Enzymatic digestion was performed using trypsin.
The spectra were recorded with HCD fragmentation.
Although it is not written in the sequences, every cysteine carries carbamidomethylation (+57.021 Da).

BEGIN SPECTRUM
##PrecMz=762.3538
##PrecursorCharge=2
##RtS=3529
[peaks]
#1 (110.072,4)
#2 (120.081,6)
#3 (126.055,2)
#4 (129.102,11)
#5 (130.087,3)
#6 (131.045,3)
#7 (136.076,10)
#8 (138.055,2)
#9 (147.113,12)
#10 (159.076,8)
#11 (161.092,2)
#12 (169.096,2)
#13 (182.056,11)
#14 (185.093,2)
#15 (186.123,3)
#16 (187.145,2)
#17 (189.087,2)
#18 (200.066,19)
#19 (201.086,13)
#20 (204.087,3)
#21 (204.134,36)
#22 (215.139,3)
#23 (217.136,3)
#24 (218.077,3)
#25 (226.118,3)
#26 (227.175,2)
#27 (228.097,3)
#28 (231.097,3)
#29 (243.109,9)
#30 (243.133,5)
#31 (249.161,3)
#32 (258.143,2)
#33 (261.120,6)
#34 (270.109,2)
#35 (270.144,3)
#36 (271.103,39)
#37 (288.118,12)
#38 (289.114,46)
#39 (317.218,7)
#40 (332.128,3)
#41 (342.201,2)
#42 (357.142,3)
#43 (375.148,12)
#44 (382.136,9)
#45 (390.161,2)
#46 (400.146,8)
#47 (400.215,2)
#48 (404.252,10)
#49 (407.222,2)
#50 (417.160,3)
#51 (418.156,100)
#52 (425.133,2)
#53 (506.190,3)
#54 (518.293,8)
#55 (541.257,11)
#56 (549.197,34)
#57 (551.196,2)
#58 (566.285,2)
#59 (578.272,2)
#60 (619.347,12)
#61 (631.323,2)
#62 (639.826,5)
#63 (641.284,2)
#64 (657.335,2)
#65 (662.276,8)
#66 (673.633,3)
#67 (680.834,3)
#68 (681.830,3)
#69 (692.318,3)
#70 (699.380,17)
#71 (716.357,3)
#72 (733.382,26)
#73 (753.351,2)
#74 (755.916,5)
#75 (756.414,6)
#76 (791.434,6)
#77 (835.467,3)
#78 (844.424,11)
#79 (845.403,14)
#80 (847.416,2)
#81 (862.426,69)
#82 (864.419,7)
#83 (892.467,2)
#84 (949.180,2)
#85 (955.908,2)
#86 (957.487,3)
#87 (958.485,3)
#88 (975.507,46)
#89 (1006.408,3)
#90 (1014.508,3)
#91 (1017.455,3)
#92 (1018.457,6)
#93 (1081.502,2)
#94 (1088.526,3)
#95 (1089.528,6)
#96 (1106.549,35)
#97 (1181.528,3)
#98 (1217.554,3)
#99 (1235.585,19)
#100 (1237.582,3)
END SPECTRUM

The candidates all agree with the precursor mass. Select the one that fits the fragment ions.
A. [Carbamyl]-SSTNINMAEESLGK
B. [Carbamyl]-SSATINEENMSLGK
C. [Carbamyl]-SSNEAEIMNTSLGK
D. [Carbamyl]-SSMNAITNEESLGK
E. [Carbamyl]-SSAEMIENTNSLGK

Answer: E

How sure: high, 99%
Matched peaks: 129.102 -> y1-H2O, 130.087 -> y1-NH3, 131.045 -> b1, 147.113 -> y1, 159.076 -> int. SA, 186.123 -> y2-H2O, 200.066 -> b2-H2O, 201.086 -> int. AE, 204.134 -> y2, 215.139 -> int. IE-CO, 218.077 -> b2, 243.133 -> int. IE, 258.143 -> int. SLG, 261.120 -> a3, 270.109 -> int. SAE-H2O, 271.103 -> b3-H2O, 288.118 -> int. SAE, 289.114 -> b3, 317.218 -> y3, 332.128 -> int. AEM, 390.161 -> a4, 400.146 -> b4-H2O, 404.252 -> y4, 418.156 -> b4, 518.293 -> y5, 549.197 -> b5, 662.276 -> b6, 716.357 -> y7-NH3, 733.382 -> y7, 753.351 -> precursor-H2O++, 845.403 -> y8-NH3, 862.426 -> y8, 958.485 -> y9-NH3, 975.507 -> y9, 1006.408 -> b9, 1089.528 -> y10-NH3, 1106.549 -> y10, 1235.585 -> y11